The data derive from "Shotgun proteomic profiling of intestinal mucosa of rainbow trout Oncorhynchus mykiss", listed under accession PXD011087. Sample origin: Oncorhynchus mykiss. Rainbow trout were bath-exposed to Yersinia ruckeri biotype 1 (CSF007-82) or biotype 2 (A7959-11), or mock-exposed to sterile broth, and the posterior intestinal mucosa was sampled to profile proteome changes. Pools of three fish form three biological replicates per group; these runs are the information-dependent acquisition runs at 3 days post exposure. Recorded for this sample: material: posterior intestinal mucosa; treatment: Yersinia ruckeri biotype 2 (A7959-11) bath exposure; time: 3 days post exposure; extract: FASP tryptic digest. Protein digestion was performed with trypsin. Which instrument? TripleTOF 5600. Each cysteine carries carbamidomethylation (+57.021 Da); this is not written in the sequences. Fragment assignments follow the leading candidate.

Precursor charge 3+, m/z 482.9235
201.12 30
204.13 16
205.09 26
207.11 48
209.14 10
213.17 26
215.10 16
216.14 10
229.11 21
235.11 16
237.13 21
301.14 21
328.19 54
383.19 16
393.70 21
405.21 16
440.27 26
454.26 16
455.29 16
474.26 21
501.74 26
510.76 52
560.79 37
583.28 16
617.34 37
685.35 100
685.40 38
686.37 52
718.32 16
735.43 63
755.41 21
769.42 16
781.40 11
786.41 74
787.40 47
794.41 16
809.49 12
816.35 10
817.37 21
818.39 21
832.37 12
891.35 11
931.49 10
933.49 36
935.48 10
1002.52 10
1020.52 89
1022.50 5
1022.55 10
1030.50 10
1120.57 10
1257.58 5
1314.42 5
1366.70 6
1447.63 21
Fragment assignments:
- 204.13: y2 +GK
- 440.27: y4 +HV
- 685.35: y7 +GST
- 786.41: y8 +T
- 933.49: y9 +F
- 1020.52: y10 +S
- 510.76: y10++
- 215.10: b2 +VD
- 328.19: b3 +L
- 1002.52: y10-H2O
Top hit: VDLVSFTGSTHVGK (0.99)
Modified residues: none
Formula: C64H103N17O21
Precursor mass error: -1.9 ppm
Intensity explained: 34%
Cleavages seen: 8 of 13
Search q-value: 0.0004
Precursor neutral mass: 1445.749 Da